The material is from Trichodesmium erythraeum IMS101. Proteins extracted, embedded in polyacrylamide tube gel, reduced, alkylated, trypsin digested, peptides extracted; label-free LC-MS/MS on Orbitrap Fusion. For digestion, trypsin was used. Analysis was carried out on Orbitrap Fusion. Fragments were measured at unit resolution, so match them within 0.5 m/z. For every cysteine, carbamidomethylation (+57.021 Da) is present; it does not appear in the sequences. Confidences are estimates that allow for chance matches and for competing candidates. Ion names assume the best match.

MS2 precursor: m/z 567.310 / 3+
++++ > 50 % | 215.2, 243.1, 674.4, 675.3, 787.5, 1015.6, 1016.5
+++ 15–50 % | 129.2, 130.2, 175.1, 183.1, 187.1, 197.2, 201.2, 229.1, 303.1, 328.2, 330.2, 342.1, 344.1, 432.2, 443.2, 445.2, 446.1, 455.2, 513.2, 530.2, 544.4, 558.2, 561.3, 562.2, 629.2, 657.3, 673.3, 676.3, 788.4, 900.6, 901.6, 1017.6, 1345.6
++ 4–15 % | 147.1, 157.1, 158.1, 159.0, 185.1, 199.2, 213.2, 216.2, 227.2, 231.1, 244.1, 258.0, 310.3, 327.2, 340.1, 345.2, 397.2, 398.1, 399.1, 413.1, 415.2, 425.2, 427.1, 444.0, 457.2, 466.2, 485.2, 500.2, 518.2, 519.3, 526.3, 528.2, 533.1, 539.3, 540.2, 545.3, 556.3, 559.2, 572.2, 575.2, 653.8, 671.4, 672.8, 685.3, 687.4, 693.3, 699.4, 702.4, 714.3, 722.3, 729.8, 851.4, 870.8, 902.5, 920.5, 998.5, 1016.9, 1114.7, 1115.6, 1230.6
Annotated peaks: 674.4 -> y5 | 215.2 -> a2 | 787.5 -> y6 | 1015.6 -> y8 | 243.1 -> b2 | 1016.5 -> y8 isotope | 558.2 -> y9^2 or a5 | 561.3 -> y4 | 900.6 -> y7 | 175.1 -> y1 | 788.4 -> y6 isotope | 432.2 -> y3 | 303.1 -> y2 | 657.3 -> y5-NH3 or a6 | 328.2 -> a3 | 673.3 -> y11^2 | 415.2 -> y3-NH3 | 158.1 -> y1-NH3 | 157.1 -> y1-H2O | 685.3 -> b6 | 457.2 -> b8^2 | 699.4 -> b12^2 | 1114.7 -> y9
Best hit: LELDDVDLILEEKR [0.99]
Calculated mass: 1698.9040 Da; Matched intensity: 40%; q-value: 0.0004; Protein match: Uncharacterized AAA domain-containing protein ycf46 (Tery_4713, Q10VP8); Location: 196-209